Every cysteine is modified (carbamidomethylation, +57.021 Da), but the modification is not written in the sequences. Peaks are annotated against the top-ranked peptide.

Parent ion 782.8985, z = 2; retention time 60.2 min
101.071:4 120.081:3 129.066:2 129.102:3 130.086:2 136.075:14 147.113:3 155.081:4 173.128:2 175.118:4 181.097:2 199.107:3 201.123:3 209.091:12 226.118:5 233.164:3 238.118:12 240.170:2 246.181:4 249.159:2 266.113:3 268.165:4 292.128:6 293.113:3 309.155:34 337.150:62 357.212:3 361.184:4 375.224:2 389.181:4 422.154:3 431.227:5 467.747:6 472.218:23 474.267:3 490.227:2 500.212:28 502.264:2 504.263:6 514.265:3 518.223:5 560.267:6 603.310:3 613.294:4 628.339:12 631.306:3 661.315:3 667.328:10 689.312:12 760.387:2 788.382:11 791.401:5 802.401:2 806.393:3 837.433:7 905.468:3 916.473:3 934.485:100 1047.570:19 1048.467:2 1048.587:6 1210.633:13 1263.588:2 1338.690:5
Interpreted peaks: y1 = 147.113 | y2 = 246.181 | y3 = 375.224 | y4 = 504.263 | y5 = 667.328 | y7 = 837.433 | y8 = 934.485 | y8++ = 467.747 | y9 = 1047.570 | y10 = 1210.633 | y12 = 1338.690 | b5 = 518.223 | b6 = 631.306 | y1-H2O = 129.102 | y1-NH3 = 130.086 | y3-H2O = 357.212 | y8-H2O = 916.473 | b2-H2O = 209.091 | b3-H2O = 266.113 | b4-H2O = 337.150 | b5-H2O = 500.212 | b6-H2O = 613.294 | a2 = 199.107 | a5 = 490.227 | a6 = 603.310 | int(GA-CO) = 101.071 | int(GA) = 129.066 | int(PG) = 155.081 | int(PGA) = 226.118 | int(LPG) = 268.165 | int(GAY) = 292.128 | int(YE) = 293.113 | int(PGAY) = 389.181 | int(YEE) = 422.154 | int(YLPG) = 431.227 | int(PGAYL) = 502.264 | int(PGIYE) = 560.267 | int(PGIYEE) = 689.312 | imm. Y = 136.075
Suggested sequence: EPGAYLPGIYEEVK [confident, 99%]
Formula: C73H109N15O23; Calculated monoisotopic mass: 1563.7821 Da; Bonds covered: 10 of 13; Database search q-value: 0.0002; Source protein: Major vault protein (LOC116291279, A0A6P8HEW9); Precursor neutral mass: 1563.782 Da; Order not shown by the fragments: E1-P2, G3-A4, G8-I9

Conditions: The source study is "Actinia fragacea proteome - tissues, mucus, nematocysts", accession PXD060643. Organism of origin: Actinia fragacea. Sample details: material: nematocysts; extract: SDT buffer protein extract, trypsin digest. The enzyme used for digestion was trypsin. Tandem mass spectra were obtained on Q Exactive HF.